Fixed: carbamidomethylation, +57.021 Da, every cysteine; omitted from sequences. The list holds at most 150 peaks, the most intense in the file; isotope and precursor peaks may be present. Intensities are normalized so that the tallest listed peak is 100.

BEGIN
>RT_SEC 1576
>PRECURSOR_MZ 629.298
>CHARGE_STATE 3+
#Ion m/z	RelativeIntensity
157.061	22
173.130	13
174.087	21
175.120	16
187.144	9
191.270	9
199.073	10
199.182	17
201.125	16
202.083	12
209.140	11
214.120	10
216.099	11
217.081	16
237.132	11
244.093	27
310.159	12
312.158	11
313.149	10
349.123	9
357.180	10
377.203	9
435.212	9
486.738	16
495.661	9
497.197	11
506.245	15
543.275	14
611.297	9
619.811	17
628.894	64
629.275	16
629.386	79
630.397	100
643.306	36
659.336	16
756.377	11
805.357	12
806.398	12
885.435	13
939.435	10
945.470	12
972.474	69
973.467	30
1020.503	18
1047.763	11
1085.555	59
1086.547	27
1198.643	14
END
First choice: NSNEDQILSEIHETEK
Confidence in the match: 0.99
Modified residues: none; Formula: C77H124N22O33; Monoisotopic mass: 1884.8701 Da; Backbone bonds with an ion: 9 of 15
Interpreted peaks: 972.474 y8; 1085.555 y9; 643.306 y5; 244.093 NE internal; 174.087 a2; 201.125 LS internal; 486.738 y8 2+; 217.081 SE internal; 506.245 y4; 1198.643 y10; 543.275 y9 2+; 885.435 y7; 173.130 LS-CO internal; 202.083 b2; 216.099 NE-CO internal; 756.377 y6; 199.073 SE-H2O internal; 313.149 y5-H2O 2+; 357.180 DQI internal; 377.203 y3

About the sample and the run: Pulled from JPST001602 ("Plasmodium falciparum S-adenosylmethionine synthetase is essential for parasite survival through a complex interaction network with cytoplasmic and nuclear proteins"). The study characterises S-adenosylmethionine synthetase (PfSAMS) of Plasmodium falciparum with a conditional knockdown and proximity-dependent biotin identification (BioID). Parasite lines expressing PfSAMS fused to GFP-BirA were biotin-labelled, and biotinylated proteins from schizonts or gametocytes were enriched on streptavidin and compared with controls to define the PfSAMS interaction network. Sample details: organism: Plasmodium falciparum; strain: NF54; extract: streptavidin pull-down of biotinylated proteins; method: nanoLC-MS/MS Orbitrap Exploris 480 DDA positive mode. Digestion was done with trypsin. The experiment used HCD for fragmentation.